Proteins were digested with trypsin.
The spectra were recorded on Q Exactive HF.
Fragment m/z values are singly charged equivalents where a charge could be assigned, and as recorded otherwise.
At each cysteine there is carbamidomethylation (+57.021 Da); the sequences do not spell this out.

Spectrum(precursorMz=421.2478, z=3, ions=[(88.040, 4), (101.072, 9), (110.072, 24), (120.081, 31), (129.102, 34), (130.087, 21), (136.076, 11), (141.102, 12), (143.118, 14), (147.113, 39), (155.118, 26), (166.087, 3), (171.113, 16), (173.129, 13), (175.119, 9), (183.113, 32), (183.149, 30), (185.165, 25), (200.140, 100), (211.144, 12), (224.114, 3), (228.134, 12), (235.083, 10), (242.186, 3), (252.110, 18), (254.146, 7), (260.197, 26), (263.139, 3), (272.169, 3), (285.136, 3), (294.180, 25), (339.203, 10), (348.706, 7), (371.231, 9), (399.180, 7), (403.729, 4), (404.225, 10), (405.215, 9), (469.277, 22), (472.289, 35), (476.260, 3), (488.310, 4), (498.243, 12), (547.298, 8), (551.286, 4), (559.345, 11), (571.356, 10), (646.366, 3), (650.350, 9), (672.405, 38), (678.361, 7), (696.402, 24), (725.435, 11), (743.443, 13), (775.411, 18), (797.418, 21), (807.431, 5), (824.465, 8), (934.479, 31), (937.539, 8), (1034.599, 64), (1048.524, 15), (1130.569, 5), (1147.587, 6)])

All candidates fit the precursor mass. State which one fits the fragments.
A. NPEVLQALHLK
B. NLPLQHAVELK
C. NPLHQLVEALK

The answer is B, NLPLQHAVELK.

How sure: 0.99
Peak labels:
mz,ion
200.140,a2
1034.599,y9
147.113,y1
129.102,y1-H2O
260.197,y2
110.072,immonium H
696.402,y6
469.277,y8++
130.087,y1-NH3
228.134,b2
559.345,y5
339.203,PLQ internal
404.225,y7-NH3++
101.072,immonium Q
371.231,y3-H2O
824.465,y7
547.298,PLQHA internal
937.539,y8
348.706,y6++
807.431,y7-NH3
488.310,y4
403.729,y7-H2O++
646.366,PLQHAV internal
242.186,y2-H2O
476.260,PLQH internal